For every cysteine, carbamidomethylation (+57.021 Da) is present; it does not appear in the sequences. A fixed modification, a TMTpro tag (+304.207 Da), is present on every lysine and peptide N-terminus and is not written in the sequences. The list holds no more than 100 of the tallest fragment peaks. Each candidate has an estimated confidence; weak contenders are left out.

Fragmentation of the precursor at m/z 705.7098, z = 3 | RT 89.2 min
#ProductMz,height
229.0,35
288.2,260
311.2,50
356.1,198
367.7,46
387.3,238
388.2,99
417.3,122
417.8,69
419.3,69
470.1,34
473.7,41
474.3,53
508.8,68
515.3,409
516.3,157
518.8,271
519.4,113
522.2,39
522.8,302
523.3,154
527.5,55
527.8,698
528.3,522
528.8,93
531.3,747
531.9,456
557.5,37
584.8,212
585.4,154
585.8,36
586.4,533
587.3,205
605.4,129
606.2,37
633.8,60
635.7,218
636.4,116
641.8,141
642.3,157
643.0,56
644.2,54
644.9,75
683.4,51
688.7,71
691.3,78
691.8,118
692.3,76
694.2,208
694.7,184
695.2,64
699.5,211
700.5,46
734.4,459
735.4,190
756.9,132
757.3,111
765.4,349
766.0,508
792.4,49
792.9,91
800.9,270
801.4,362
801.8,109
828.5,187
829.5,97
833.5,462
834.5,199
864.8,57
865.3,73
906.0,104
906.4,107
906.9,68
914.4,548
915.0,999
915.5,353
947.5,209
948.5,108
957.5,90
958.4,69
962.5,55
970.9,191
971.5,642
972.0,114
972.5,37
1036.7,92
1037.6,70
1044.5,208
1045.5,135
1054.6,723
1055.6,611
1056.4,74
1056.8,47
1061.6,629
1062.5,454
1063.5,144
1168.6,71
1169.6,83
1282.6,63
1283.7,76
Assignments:
288.2 → y2
387.3 → y3
515.3 → y4
586.4 → y5
699.5 → y6
828.5 → y7
957.5 → y8
1054.6 → y9
527.8 → y9^2+
1168.6 → y10
584.8 → y10^2+
1282.6 → y11
642.3 → y11^2+
691.8 → y12^2+
419.3 → b1
605.4 → b2
734.4 → b3
833.5 → b4
947.5 → b5
1061.6 → b6
765.4 → b10^2+
800.9 → b11^2+
864.8 → b12^2+
914.4 → b13^2+
971.5 → b14^2+
518.8 → y9-H2O^2+
1044.5 → b6-NH3
516.3 → y4 isotope
606.2 → b2 isotope
700.5 → y6 isotope
735.4 → b3 isotope
829.5 → y7 isotope
834.5 → b4 isotope
948.5 → b5 isotope
958.4 → y8 isotope
1045.5 → b6-NH3 isotope
1055.6 → y9 isotope
1062.5 → b6 isotope
ID: NWEVNNPEELAQVLR
Estimated probability: 99%
Calculated monoisotopic mass: 2114.1081 Da; Backbone bonds with an ion: 14 of 14; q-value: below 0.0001; Measured neutral mass: 2114.108 Da; Order not shown by the fragments: none

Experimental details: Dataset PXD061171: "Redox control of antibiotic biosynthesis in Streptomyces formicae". Source organism: Streptomyces formicae. The sample: material: whole-cell biomass; medium: SFM agar; time: 5 days growth. Digestion: trypsin. The mass spectrometer used was Orbitrap Eclipse, with CID as the fragmentation method. Low-resolution MS/MS; allow 0.5 m/z on fragment masses.